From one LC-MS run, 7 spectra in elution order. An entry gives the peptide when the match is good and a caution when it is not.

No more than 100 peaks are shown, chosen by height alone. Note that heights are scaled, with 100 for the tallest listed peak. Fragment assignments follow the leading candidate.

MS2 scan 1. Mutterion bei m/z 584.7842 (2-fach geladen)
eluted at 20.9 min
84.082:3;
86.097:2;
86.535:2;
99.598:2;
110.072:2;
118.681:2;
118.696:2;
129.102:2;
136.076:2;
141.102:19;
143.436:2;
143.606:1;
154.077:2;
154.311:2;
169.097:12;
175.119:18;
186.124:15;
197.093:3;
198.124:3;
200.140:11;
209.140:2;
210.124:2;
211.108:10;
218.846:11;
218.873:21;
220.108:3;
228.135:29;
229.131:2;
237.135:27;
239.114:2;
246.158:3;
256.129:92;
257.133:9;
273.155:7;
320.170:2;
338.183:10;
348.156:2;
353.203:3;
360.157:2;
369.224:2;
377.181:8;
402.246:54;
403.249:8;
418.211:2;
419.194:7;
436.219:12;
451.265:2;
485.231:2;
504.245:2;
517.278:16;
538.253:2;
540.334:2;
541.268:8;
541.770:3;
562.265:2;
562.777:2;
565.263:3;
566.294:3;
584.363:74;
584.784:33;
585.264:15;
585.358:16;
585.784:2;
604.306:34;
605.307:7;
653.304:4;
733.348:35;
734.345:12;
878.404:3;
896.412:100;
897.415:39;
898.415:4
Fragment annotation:
136.076	immonium Y
175.119	y1
228.135	int GVA
229.131	y2-NH3
246.158	y2
256.129	b2-NH3
257.133	b2-NH3 isotope
273.155	b2
402.246	y4
403.249	y4 isotope
418.211	b3-H2O
419.194	b3-NH3
436.219	b3
517.278	y5
541.268	y9++
541.770	y9++ isotope
565.263	b4
584.784	precursor++
604.306	y6
605.307	y6 isotope
733.348	y7
878.404	y8-H2O
896.412	y8
897.415	y8 isotope
898.415	y8 2nd isotope
Likeliest peptide: SK(+57.02)YESDGVAR, 75%

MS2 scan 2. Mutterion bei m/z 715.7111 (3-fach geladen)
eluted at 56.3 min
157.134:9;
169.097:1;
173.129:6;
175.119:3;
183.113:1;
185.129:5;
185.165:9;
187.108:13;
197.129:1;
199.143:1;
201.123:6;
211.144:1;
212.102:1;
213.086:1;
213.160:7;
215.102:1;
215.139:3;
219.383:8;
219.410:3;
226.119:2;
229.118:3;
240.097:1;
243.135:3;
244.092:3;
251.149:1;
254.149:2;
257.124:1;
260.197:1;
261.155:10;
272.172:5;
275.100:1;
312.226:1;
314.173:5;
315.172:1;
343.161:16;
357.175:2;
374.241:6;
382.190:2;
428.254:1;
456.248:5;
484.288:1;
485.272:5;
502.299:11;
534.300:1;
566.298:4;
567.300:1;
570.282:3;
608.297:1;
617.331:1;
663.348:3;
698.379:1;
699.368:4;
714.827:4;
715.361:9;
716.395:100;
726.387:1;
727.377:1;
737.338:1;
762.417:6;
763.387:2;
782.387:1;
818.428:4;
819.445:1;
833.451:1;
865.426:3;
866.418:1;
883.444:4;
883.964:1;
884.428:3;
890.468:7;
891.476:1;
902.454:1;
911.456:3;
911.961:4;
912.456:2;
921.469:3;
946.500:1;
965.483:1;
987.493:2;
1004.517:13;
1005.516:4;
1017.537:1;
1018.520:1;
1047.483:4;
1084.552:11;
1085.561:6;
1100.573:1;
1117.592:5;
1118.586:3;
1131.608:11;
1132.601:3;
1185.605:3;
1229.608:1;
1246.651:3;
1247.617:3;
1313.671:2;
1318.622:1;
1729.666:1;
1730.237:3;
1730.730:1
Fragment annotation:
175.119	y1
185.165	a2
213.160	b2
312.226	b3
911.961	b16++
912.456	b16++ isotope
987.493	y8
1084.552	y9
1085.561	y9 isotope
1185.605	y10
1313.671	y11
Likeliest peptide: LVVVEYQQTPASQELHFR selected as M+1, 90%
Modifications: none | Theoretical neutral mass: 2143.1062 Da

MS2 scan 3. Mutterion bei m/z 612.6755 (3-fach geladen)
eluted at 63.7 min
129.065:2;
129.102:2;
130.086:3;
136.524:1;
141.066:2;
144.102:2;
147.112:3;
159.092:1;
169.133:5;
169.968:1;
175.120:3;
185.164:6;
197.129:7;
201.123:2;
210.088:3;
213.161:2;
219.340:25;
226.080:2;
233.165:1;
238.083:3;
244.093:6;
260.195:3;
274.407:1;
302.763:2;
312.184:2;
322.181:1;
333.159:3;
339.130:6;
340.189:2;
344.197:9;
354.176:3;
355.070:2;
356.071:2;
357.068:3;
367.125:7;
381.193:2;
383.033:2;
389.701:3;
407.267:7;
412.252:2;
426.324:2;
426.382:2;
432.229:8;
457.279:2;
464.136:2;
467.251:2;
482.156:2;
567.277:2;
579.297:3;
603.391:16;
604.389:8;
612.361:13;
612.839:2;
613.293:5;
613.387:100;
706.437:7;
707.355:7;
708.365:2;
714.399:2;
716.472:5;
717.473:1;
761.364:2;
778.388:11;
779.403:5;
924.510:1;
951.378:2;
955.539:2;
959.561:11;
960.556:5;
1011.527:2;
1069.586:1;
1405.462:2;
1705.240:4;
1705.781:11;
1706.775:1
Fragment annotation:
129.102	y1-H2O
130.086	y1-NH3
147.112	y1
260.195	y2
333.159	b2
340.189	int ELP
344.197	int PVF
354.176	b5++
381.193	b6-NH3++
389.701	b6++
407.267	y3
432.229	b3
457.279	int LPVF
579.297	b4
603.391	y5
604.389	y5 isotope
707.355	b5
714.399	b6-CH4SO
716.472	y6
717.473	y6 isotope
761.364	b6-NH3
778.388	b6
959.561	y8
960.556	y8 isotope
Likeliest peptide: M(+15.99)K(+57.02)VFQAVNELPVFLK, 55%; or (+57.02)-M(+15.99)KVFQAVNELPVFLK, 20%
Localization is not certain.

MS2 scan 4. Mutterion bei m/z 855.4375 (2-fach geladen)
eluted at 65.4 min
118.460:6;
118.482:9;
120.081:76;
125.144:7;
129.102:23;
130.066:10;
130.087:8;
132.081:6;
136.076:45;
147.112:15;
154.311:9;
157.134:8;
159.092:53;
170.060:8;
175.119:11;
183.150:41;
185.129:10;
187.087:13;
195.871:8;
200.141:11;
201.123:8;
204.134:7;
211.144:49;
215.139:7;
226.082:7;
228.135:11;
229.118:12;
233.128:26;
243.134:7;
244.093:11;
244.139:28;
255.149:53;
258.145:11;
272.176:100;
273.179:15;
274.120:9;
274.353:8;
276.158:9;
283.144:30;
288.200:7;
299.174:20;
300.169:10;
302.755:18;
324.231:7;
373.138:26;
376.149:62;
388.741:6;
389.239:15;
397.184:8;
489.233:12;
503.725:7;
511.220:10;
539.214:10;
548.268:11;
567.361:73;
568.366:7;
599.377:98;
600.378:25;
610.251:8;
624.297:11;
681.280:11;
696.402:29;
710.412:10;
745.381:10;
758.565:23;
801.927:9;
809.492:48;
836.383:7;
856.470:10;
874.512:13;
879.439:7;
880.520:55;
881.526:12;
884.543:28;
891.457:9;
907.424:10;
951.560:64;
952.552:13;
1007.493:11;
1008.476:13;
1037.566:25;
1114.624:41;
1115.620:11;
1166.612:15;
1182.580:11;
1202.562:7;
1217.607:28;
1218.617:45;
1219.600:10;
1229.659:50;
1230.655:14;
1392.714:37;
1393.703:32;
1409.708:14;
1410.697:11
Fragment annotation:
120.081	immonium F
129.102	y1-H2O
130.087	y1-NH3
136.076	immonium Y
147.112	y1
159.092	immonium W
258.145	y2-H2O
272.176	a2
273.179	a2 isotope
276.158	y2
300.169	b2
324.231	int PII
373.138	int NEE
389.239	y3
397.184	b3-NH3
599.377	y5
600.378	y5 isotope
710.412	y6-NH3
874.512	y7
1037.566	y8
1166.612	y9
1409.708	y11
Likeliest peptide: WINEEYFQPIIEK selected as M+1, 99%
Modifications: none | Theoretical neutral mass: 1707.8508 Da

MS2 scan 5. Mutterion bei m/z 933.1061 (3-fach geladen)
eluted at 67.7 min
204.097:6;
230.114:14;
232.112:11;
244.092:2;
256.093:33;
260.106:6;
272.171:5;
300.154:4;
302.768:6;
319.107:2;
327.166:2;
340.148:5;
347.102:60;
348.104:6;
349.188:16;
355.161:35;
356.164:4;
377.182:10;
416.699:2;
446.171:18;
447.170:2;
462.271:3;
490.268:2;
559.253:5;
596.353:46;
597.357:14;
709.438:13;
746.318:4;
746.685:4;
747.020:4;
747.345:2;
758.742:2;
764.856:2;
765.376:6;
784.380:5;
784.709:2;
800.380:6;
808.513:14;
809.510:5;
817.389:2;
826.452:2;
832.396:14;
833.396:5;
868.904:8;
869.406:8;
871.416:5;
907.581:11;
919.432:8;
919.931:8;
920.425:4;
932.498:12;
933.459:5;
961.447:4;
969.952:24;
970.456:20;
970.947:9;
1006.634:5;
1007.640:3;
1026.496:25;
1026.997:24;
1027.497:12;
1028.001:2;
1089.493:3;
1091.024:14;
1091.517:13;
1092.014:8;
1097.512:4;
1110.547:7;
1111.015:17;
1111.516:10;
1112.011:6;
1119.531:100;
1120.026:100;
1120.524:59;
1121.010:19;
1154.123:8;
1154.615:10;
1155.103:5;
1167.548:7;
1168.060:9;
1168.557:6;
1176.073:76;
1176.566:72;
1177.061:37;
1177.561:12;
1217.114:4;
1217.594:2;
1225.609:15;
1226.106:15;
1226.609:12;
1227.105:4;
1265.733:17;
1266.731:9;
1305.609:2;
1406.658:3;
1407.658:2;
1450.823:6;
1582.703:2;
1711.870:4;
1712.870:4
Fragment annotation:
232.112	int C(+57.02)V-CO
260.106	int C(+57.02)V
300.154	int LGE
319.107	a3
347.102	b3
348.104	b3 isotope
416.699	y6++
446.171	b4
447.170	b4 isotope
559.253	b5
764.856	y12++
800.380	y13++
832.396	y6
833.396	y6 isotope
868.904	y14++
869.406	y14++ isotope
919.432	y15++
919.931	y15++ isotope
920.425	y15++ 2nd isotope
961.447	y16-NH3++
969.952	y16++
970.456	y16++ isotope
1026.496	y17++
1026.997	y17++ isotope
1027.497	y17++ 2nd isotope
1028.001	y17++ 3rd isotope
1091.024	y18++
1091.517	y18++ isotope
1092.014	y18++ 2nd isotope
1111.015	y19-NH3++
1111.516	y19-NH3++ isotope
1112.011	y19-NH3++ 2nd isotope
1119.531	y19++
1120.026	y19++ isotope
1120.524	y19++ 2nd isotope
1167.548	y20-NH3++
1168.060	y20-NH3++ isotope
1168.557	y20-NH3++ 2nd isotope
1176.073	y20++
1176.566	y20++ isotope
1177.061	y20++ 2nd isotope
1177.561	y20++ 3rd isotope
1217.114	y21-NH3++
1225.609	y21++
1226.106	y21++ isotope
1226.609	y21++ 2nd isotope
1227.105	y21++ 3rd isotope
1305.609	y22++
1582.703	y13-NH3
Likeliest peptide: DAC(+57.02)VLGEITTHAYTGLFDEEERNR selected as M+1, 99%
Modifications: carbamidomethylation on C3 | Theoretical neutral mass: 2795.2821 Da

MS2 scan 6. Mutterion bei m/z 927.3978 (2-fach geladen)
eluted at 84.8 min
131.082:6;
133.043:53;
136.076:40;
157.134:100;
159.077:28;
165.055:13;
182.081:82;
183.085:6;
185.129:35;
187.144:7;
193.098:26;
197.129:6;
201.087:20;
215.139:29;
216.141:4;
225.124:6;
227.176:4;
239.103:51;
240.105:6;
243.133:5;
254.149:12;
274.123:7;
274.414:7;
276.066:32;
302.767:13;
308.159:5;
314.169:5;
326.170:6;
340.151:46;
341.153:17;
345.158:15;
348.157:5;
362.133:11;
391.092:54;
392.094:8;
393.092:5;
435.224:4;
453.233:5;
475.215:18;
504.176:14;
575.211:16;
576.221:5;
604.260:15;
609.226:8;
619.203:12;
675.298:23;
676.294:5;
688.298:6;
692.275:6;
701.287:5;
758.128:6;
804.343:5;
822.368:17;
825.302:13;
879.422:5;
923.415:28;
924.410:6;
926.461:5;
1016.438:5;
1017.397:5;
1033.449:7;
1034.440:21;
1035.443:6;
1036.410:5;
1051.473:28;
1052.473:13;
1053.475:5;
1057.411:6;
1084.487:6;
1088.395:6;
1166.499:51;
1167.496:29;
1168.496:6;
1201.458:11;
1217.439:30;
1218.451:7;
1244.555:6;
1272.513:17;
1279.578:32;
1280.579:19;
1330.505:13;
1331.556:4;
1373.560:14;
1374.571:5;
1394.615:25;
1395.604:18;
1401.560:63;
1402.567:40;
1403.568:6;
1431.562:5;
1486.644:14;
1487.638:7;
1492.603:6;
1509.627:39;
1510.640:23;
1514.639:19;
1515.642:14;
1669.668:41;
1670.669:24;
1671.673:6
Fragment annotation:
131.082	int TG-CO
133.043	immonium C(cam)
136.076	immonium Y
157.134	a2
159.077	int TG
182.081	y1
183.085	y1 isotope
185.129	b2
187.144	int LT-CO
197.129	int LT-H2O
215.139	int LT
216.141	int LT isotope
239.103	y2
240.105	y2 isotope
274.123	int IC(+57.02)
276.066	int C(+57.02)D
340.151	y3
341.153	y3 isotope
345.158	b3
391.092	int C(+57.02)DD
392.094	int C(+57.02)DD isotope
435.224	y4-H2O
453.233	y4
504.176	int IC(+57.02)DD
575.211	b5
604.260	y5
675.298	y6
688.298	b6
822.368	y7
923.415	y8
1033.449	y9-H2O
1034.440	y9-NH3
1035.443	y9-NH3 isotope
1051.473	y9
1052.473	y9 isotope
1053.475	y9 2nd isotope
1166.499	y10
1167.496	y10 isotope
1168.496	y10 2nd isotope
1279.578	y11
1280.579	y11 isotope
1373.560	a12
1374.571	a12 isotope
1394.615	y12
1401.560	b12
1402.567	b12 isotope
1403.568	b12 2nd isotope
1486.644	a13
1487.638	a13 isotope
1492.603	y13-NH3
1509.627	y13
1510.640	y13 isotope
1514.639	b13
1515.642	b13 isotope
1669.668	y14
1670.669	y14 isotope
1671.673	y14 2nd isotope
Likeliest peptide: AIC(+57.02)DDLDQTFAELTGY plus a sodium ion in place of a proton (+21.982 Da), site not determined, 90%

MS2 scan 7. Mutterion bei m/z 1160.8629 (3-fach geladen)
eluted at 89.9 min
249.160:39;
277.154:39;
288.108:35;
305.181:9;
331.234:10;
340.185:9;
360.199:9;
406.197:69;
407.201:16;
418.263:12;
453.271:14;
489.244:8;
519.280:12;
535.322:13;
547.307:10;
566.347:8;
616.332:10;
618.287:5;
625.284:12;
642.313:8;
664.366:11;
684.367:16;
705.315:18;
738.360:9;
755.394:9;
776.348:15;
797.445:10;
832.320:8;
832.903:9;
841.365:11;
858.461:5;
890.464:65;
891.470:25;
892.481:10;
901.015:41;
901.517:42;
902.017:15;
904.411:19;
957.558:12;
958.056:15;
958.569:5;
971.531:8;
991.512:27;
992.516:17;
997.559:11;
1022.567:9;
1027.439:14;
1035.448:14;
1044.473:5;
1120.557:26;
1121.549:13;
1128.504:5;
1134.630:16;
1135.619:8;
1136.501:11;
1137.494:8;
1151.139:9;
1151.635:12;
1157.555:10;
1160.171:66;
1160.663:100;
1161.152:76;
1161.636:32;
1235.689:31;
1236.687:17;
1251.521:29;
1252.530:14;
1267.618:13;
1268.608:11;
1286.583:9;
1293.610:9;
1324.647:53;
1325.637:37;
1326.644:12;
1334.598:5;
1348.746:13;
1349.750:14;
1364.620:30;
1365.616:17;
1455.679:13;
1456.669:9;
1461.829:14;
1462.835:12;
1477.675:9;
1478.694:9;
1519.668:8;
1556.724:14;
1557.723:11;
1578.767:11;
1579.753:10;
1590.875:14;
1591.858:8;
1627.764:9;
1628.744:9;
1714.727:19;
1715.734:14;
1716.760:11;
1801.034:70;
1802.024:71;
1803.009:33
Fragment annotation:
360.199	y3
489.244	y4
618.287	y5
705.315	y6
776.348	y7
841.365	b7
904.411	y8
1027.439	b9
1035.448	y9
1136.501	y10
1251.521	y11
1252.530	y11 isotope
1364.620	y12
1365.616	y12 isotope
1477.675	y13
1578.767	y14
1714.727	b16
1715.734	b16 isotope
Likeliest peptide: HDMIAC(+57.02)LGETTGEDALWTILDTMQASEEGQR selected as M+2, 99%
Modifications: carbamidomethylation on C6 | Theoretical neutral mass: 3477.5487 Da

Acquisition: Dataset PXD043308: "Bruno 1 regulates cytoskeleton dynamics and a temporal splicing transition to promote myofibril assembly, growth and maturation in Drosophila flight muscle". Organism(s): Drosophila melanogaster. Recorded for this sample: material: flight muscle. The protease here was trypsin. Precursors were fragmented using HCD; instrument: Q Exactive HF.